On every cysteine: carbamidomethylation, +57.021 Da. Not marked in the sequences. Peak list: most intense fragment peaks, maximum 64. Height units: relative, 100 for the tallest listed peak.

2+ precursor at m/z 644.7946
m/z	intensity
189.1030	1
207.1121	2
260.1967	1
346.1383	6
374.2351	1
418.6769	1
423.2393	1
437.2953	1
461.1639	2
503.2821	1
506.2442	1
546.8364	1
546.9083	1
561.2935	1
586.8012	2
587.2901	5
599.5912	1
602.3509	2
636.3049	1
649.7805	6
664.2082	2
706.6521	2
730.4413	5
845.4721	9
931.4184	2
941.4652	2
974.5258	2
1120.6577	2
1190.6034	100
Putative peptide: S(+79.97)FEDKVENIK, near certain
Molecular formula: C53H86N13O22P | Theoretical neutral mass: 1287.5748 Da | Precursor error: -0.1 ppm | Bonds covered: 7 of 9 | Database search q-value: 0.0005 | Neutral mass: 1287.575 Da | Order taken from the database: F2-E3, I9-K10
Interpreted peaks:
260.1967 y2
346.1383 b3-H3PO4
374.2351 y3
423.2393 y7²⁺
461.1639 b4-H3PO4
503.2821 y4
561.2935 y9²⁺
602.3509 y5
730.4413 y6
845.4721 y7
931.4184 b8-H3PO4

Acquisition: In terms of species, the sample is from Carassius carassius. The sample: material: brain; extract: phosphopeptides (TiO2 enrichment). Cleavage enzyme: trypsin. Note that the instrument was Q Exactive.